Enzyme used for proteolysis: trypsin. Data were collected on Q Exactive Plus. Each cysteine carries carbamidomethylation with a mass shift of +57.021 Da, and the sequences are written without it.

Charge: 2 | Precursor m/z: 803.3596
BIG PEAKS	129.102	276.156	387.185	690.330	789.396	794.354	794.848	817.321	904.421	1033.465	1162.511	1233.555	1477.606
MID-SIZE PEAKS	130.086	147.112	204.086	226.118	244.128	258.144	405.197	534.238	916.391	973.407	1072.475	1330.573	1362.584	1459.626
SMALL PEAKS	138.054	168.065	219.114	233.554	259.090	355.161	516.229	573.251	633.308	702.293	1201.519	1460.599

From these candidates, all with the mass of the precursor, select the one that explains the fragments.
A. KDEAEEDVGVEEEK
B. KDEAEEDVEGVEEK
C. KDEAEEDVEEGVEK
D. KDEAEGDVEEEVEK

Candidate A, KDEAEEDVGVEEEK. b and y ions matched to peaks: 22 for A, 19 for B, 17 for C and 13 for D.

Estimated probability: 99%
What each peak is:
m/z 147.112: y1 +K
m/z 276.156: y2 +E
m/z 405.197: y3 +E
m/z 534.238: y4 +E
m/z 633.308: y5 +V
m/z 690.330: y6 +G
m/z 789.396: y7 +V
m/z 904.421: y8 +D
m/z 1033.465: y9 +E
m/z 1162.511: y10 +E
m/z 1233.555: y11 +A
m/z 1362.584: y12 +E
m/z 1477.606: y13 +D
m/z 244.128: b2 +KD
m/z 573.251: b5 +EAE
m/z 702.293: b6 +E
m/z 817.321: b7 +D
m/z 916.391: b8 +V
m/z 973.407: b9 +G
m/z 1072.475: b10 +V
m/z 1201.519: b11 +E
m/z 1330.573: b12 +E
m/z 129.102: y1-H2O
m/z 130.086: y1-NH3
m/z 258.144: y2-H2O
m/z 387.185: y3-H2O
m/z 516.229: y4-H2O
m/z 1460.599: y13-NH3
m/z 226.118: b2-H2O
m/z 355.161: b3-H2O
m/z 794.354: p-H2O 2+
m/z 794.848: p-NH3 2+
m/z 259.090: internal-EE